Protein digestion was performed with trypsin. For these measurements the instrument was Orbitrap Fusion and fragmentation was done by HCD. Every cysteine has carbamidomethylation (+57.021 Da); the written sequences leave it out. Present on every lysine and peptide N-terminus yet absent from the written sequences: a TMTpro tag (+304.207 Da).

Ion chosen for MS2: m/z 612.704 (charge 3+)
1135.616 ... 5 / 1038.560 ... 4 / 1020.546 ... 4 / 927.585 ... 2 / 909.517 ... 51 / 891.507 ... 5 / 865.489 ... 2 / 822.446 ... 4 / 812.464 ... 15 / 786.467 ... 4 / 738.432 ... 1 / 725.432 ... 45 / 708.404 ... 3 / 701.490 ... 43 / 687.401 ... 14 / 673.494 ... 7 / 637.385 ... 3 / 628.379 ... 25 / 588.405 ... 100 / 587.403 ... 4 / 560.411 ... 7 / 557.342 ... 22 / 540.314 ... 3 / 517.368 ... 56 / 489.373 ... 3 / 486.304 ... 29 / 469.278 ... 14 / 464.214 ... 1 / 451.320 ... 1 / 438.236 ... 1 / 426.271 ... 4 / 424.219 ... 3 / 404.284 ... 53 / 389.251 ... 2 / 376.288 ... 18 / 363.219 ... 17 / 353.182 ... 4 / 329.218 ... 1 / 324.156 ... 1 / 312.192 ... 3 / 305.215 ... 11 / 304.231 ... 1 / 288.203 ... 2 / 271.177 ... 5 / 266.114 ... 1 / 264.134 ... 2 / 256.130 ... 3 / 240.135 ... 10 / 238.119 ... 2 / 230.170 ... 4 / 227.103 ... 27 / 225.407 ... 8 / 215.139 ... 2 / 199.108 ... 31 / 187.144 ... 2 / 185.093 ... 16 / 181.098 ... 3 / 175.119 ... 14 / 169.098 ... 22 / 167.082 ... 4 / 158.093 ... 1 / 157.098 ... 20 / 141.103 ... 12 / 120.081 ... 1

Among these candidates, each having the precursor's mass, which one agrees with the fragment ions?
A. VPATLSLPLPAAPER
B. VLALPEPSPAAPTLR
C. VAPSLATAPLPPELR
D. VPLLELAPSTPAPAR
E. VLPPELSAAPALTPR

B
For the b and y ions, the match counts are 2 for A, 17 for B, 3 for C, 2 for D and 7 for E.

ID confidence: 0.99
Annotated peaks: {"int(PA-CO)": 141.103, "int(PS-CO)": 157.098, "y1-NH3": 158.093, "int(PS-H2O)": 167.082, "int(PA)": 169.098, "y1": 175.119, "int(PT-H2O)": 181.098, "int(PS)": 185.093, "int(TL-CO)": 187.144, "int(PT)": 199.108, "int(TL)": 215.139, "int(PE)": 227.103, "int(SPA-H2O)": 238.119, "int(PAA)": 240.135, "int(SPA)": 256.130, "y2-NH3": 271.177, "y2": 288.203, "cleaved tag": 305.215, "int(PTL)": 312.192, "int(PEP)": 324.156, "int(PSPA)": 353.182, "y7²⁺": 363.219, "a1": 376.288, "y3": 389.251, "b1": 404.284, "int(PSPAA)": 424.219, "int(PAAPT)": 438.236, "y4-NH3": 469.278, "y4": 486.304, "a2": 489.373, "b2": 517.368, "y5-NH3": 540.314, "y5": 557.342, "a3": 560.411, "b3": 588.405, "y6": 628.379, "a4": 673.494, "b4": 701.490, "y7-NH3": 708.404, "y7": 725.432, "y8": 812.464, "y9-H2O": 891.507, "y9": 909.517, "b6": 927.585, "y10-H2O": 1020.546, "y10": 1038.560, "y11": 1135.616}